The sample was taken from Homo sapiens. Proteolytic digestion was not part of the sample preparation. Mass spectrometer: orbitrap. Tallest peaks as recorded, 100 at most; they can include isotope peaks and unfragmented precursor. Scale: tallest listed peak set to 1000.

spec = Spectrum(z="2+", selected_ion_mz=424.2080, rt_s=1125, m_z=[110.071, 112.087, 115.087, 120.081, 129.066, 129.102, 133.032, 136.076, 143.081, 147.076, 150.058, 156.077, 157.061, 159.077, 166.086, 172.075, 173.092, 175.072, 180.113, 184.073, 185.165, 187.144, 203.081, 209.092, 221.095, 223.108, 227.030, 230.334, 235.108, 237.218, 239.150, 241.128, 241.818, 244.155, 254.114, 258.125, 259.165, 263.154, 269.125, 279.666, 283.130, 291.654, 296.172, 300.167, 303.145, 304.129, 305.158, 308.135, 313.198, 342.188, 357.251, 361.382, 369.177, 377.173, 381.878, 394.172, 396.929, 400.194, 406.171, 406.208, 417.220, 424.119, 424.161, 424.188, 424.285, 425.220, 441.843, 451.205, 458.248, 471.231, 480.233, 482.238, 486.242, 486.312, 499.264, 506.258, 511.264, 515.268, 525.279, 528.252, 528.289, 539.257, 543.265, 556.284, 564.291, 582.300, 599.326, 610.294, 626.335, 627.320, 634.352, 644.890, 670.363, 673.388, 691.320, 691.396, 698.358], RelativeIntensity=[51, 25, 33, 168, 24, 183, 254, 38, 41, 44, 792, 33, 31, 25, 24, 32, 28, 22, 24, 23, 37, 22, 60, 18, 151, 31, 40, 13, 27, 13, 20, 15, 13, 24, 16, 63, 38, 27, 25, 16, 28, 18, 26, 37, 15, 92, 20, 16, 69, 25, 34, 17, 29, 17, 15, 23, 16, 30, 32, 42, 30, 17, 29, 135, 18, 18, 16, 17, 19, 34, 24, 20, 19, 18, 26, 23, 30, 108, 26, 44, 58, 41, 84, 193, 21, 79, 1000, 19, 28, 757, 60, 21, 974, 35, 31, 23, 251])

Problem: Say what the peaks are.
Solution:
* 599.326 = a7
* 670.363 = a8
* 150.058 = y1
* 627.320 = b7
* 698.358 = b8
* 556.284 = b6
* 129.102 = a2
* 221.095 = y2
* 313.198 = b3
* 528.289 = a6
* 539.257 = b6-NH3
* 406.171 = y5
* 691.320 = y7
* 400.194 = int REGG
* 499.264 = b5
* 296.172 = b3-NH3
* 112.087 = imm R-NH3
* 482.238 = b5-NH3
* 305.158 = b7-H2O++
* 610.294 = b7-NH3
* 241.128 = b5-H2O++

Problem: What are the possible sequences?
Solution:
* GVREGGAAM, probability 0.99

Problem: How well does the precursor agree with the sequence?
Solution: Referenced to the computed m/z of 424.2082, the error is -0.4 ppm.